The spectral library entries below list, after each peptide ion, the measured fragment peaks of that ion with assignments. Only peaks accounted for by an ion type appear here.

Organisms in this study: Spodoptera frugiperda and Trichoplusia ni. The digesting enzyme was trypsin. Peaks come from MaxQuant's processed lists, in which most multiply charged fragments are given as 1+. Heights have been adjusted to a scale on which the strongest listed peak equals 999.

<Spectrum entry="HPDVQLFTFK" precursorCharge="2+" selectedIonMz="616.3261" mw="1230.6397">
<m_z>110.072 120.081 129.103 130.087 147.113 235.119 294.182 332.135 395.229 440.213 542.300 577.273 672.351 690.361 882.512 920.468 997.537 1094.590</m_z>
<rel>999 371 290 209 343 217 140 85 95 50 58 50 45 73 49 44 56 147</rel>
<ann>"immonium H" "immonium F" "y1-H2O" "y1-NH3" "y1" "b2" "y2" "b3-H2O" "y3" "internal PDVQ" "y4" "b5" "b6-H2O" "b6" "y7" "b8-H2O" "y8" "y9"</ann>
</Spectrum>
ID confidence: 0.99

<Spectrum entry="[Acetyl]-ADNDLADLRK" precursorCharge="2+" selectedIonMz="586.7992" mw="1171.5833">
<m_z>114.055 129.102 130.086 147.113 229.082 303.214 345.104 416.298 458.151 531.326 584.347 602.362 715.446 830.476 927.485 944.512 1042.508 1059.540 1172.588</m_z>
<rel>398 678 322 516 172 100 372 999 231 268 72 546 404 229 76 106 122 117 261</rel>
<ann>"b1" "y1-H2O" "y1-NH3" "y1" "b2" "y2" "internal DND" "y3" "b4" "y4" "y5-H2O" "y5" "y6" "y7" "y8-NH3" "y8" "y9-NH3" "y9" "prec"</ann>
</Spectrum>
ID confidence: 0.99

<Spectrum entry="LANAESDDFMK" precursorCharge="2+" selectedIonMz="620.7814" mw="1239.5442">
<m_z>120.081 129.102 130.087 147.113 157.134 185.129 278.153 299.172 315.130 318.095 378.130 425.221 465.162 540.249 655.275 742.307 853.339 871.348 942.385 1039.400 1056.429 1110.438 1127.470</m_z>
<rel>346 812 446 845 999 705 298 265 106 153 60 331 97 272 86 557 151 370 318 137 283 80 147</rel>
<ann>"immonium F" "y1-H2O" "y1-NH3" "y1" "a2" "b2" "y2" "b3" "internal NAE" "internal SDD" "internal DDF" "y3" "internal SDDF" "y4" "y5" "y6" "y7-H2O" "y7" "y8" "y9-NH3" "y9" "y10-NH3" "y10"</ann>
</Spectrum>
ID confidence: 0.99